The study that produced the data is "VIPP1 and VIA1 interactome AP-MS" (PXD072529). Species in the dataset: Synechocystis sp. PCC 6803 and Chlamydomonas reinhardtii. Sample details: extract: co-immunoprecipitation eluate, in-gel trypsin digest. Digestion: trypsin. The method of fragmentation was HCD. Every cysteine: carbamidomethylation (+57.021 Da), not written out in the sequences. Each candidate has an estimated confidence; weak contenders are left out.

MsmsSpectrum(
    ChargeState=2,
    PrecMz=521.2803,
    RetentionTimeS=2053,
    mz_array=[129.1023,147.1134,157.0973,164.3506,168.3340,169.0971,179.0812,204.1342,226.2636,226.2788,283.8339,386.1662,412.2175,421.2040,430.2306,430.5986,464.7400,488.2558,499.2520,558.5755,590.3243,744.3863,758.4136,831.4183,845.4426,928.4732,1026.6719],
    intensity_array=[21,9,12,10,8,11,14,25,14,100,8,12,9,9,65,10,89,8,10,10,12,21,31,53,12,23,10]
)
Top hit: IPSSNIPEGK
Match confidence: 0.99
Modifications: none; Formula: C45H76N12O16; Error: -4.0 ppm; Explained intensity: 55%; Backbone bonds with an ion: 7 of 9; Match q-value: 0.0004; Neutral mass: 1040.546 Da
Ion assignments: y1 = 147.1134; y2 = 204.1342; y4 = 430.2306; y7 = 744.3863; y8 = 831.4183; y9 = 928.4732; y9²⁺ = 464.7400; b5 = 499.2520; y1-H2O = 129.1023; y4-H2O = 412.2175; int PSSN = 386.1662